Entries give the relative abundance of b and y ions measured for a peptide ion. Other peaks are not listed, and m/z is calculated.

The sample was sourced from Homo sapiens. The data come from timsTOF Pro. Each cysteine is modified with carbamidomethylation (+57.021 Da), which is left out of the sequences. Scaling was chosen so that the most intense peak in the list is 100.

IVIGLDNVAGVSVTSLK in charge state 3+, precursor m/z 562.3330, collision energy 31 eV
[347.229 72] "y3"
[383.265 84] "b4"
[448.277 100] "y4"
[547.345 87] "y5"
[611.376 98] "b6"
[725.419 26] "b7"
[733.445 66] "y7"
[790.467 71] "y8"
[824.488 56] "b8"
[861.504 78] "y9"
[952.546 32] "b10"

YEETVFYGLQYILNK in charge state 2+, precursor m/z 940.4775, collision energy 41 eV
[293.113 80] "b2"
[422.156 100] "b3"
[487.324 75] "y4"
[523.203 77] "b4"
[622.272 72] "b5"
[650.387 71] "y5"
[769.340 68] "b6"
[778.446 84] "y6"
[891.530 91] "y7"
[932.404 46] "b7"
[948.551 79] "y8"
[989.425 39] "b8"
[1111.615 37] "y9"
[1258.683 51] "y10"

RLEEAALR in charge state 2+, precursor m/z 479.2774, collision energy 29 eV
[399.235 78] "b3"
[430.277 6] "y4"
[528.278 59] "b4"
[559.320 44] "y5"
[599.315 63] "b5"
[670.352 100] "b6"
[688.362 57] "y6"
[783.436 62] "b7"
[801.446 37] "y7"

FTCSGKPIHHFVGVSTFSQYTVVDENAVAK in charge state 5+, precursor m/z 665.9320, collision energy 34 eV
[317.218 47] "y3"
[388.255 77] "y4"
[409.154 58] "b3"
[423.222 46] "y8 2+"
[502.298 41] "y5"
[553.208 52] "b5"
[583.282 39] "b10 2+"
[631.341 45] "y6"
[656.816 53] "b11 2+"
[706.351 39] "b12 2+"
[734.861 37] "b13 2+"
[746.368 41] "y7"
[778.355 5] "b7"
[784.396 100] "b14 2+"
[785.891 37] "y14 2+"
[845.436 49] "y8"
[878.435 23] "b16 2+"
[879.931 38] "y16 2+"
[891.439 33] "b8"
[944.505 30] "y9"
[951.970 84] "b17 2+"
[995.486 40] "b18 2+"
[1028.498 29] "b9"
[1045.552 38] "y10"
[1059.515 39] "b19 2+"
[1208.616 37] "y11"
[1312.625 21] "b11"

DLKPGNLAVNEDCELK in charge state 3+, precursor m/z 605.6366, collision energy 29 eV
[369.711 100] "b7 2+"
[389.239 56] "y3"
[625.330 71] "b6"
[738.414 54] "b7"
[778.357 73] "b14 2+"
[793.340 61] "y6"
[809.452 69] "b8"
[907.383 43] "y7"
[1006.451 77] "y8"

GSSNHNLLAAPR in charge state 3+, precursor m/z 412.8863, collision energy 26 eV
[412.206 55] "b8 2+"
[414.246 100] "y4"
[483.195 45] "b5"
[483.244 56] "b10 2+"
[503.283 78] "y9 2+"
[527.330 43] "y5"
[597.238 43] "b6"
[640.414 52] "y6"
[710.322 96] "b7"
[754.457 45] "y7"
[891.516 26] "y8"

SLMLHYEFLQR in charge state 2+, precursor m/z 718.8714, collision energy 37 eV
[332.164 83] "b3"
[563.330 58] "y4"
[582.307 48] "b5"
[692.373 80] "y5"
[745.370 57] "b6"
[855.436 100] "y6"
[874.413 43] "b7"
[992.495 86] "y7"
[1021.481 48] "b8"
[1105.579 63] "y8"
[1236.619 77] "y9"

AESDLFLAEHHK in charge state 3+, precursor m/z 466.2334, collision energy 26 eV
[288.119 60] "b3"
[421.231 39] "y3"
[441.235 100] "y7 2+"
[497.777 48] "y8 2+"
[516.230 24] "b5"
[550.273 31] "y4"
[598.807 31] "y10 2+"
[621.310 92] "y5"
[663.298 16] "b6"
[663.328 58] "y11 2+"
[734.394 99] "y6"
[881.463 80] "y7"
[994.547 39] "y8"

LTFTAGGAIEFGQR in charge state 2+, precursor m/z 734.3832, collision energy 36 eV
[360.199 85] "y3"
[507.267 67] "y4"
[534.292 82] "b5"
[591.314 84] "b6"
[636.310 64] "y5"
[719.372 53] "b8"
[749.394 79] "y6"
[820.431 100] "y7"
[877.453 92] "y8"
[934.474 78] "y9"
[1005.511 68] "y10"
[1106.559 72] "y11"
[1108.567 47] "b11"
[1253.627 56] "y12"
[1354.675 48] "y13"

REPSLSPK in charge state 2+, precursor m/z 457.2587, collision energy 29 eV
[244.166 75] "y2"
[286.151 42] "b2"
[444.282 54] "y4"
[470.236 71] "b4"
[583.320 88] "b5"
[628.366 33] "y6"
[670.352 100] "b6"
[757.409 27] "y7"

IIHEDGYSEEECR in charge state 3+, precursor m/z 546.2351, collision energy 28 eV
[335.150 25] "y2"
[364.234 30] "b3"
[405.158 19] "y6 2+"
[464.192 32] "y3"
[493.277 21] "b4"
[515.201 28] "y8 2+"
[593.235 96] "y4"
[608.304 23] "b5"
[665.325 100] "b6"
[705.765 26] "y11 2+"
[722.277 86] "y5"
[809.309 56] "y6"
[828.389 72] "b7"
[915.421 17] "b8"
[1029.394 15] "y8"
[1044.463 21] "b9"
[1144.421 15] "y9"
[1173.506 10] "b10"

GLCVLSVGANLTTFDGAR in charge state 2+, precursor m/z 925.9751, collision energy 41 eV
[331.143 62] "b3"
[430.212 74] "b4"
[543.296 41] "b5"
[630.328 62] "b6"
[666.321 55] "y6"
[729.396 21] "b7"
[767.368 100] "y7"
[786.418 64] "b8"
[880.452 9] "y8"
[994.495 22] "y9"
[1065.532 63] "y10"
[1122.554 45] "y11"
[1221.622 55] "y12"
[1308.654 55] "y13"
[1421.738 65] "y14"

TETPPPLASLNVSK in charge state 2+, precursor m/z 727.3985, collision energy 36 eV
[332.145 71] "b3"
[447.256 10] "y4"
[526.251 53] "b5"
[718.409 100] "y7"
[736.388 46] "b7"
[831.493 87] "y8"
[928.546 90] "y9"
[1025.599 81] "y10"
[1122.652 43] "y11"
[1223.699 72] "y12"

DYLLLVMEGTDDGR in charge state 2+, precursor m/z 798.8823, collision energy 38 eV
[232.140 41] "y2"
[279.098 76] "b2"
[392.182 80] "b3"
[505.266 100] "b4"
[563.242 50] "y5"
[618.350 49] "b5"
[620.263 26] "y6"
[717.418 44] "b6"
[749.306 18] "y7"
[880.346 52] "y8"
[977.501 10] "b8"
[979.415 82] "y9"
[1092.499 40] "y10"
[1205.583 50] "y11"